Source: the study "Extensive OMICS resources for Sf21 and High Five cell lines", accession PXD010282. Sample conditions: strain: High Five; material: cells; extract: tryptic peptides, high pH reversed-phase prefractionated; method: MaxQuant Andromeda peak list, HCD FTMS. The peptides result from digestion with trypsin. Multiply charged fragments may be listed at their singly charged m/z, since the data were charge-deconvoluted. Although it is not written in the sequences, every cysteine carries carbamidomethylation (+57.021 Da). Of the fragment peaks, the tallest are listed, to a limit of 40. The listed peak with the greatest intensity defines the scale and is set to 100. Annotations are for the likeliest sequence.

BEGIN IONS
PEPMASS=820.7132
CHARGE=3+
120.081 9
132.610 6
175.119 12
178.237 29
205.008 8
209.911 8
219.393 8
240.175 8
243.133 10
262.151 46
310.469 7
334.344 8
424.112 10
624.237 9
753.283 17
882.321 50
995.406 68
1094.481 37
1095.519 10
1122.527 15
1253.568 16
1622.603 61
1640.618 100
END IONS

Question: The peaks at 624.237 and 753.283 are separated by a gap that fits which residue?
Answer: The two peaks differ by 129.046; this matches glutamate (E), residue mass 129.043.

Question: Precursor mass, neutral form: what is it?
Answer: That works out to 2459.118 Da: (m/z − 1.00728) × 3.

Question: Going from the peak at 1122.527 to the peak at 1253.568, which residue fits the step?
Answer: Gap: 131.041 | Match: methionine (M) | Residue mass: 131.040

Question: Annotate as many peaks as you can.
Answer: 175.119 = y1 +R, 262.151 = y2 +S, 624.237 = y5 +CSN(deam), 753.283 = y6 +E, 882.321 = y7 +E, 995.406 = y8 +I, 1094.481 = y9 +V, 243.133 = b2 +EL, 1122.527 = b10, 1253.568 = b11 +M, 120.081 = imm. F

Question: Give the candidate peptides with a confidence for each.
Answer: ELTFGTSKEEMLVIEECSN(deam)SR
Confidence in the match: confident, 99%

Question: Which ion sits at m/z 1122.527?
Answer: The m/z 1122.527 peak is b10, meaning the first 10 residues (ELTFGTSKEE), charge 1+.

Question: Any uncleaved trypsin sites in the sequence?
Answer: Uncut after K8; total 1.

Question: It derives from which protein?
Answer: T-complex protein 1 subunit epsilon (LOC118279920, A0A9R0F2X2, Spodoptera frugiperda), residues 362 to 382 (not unique: other genes encoding it, 1).

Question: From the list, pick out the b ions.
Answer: b2, b10 and b11.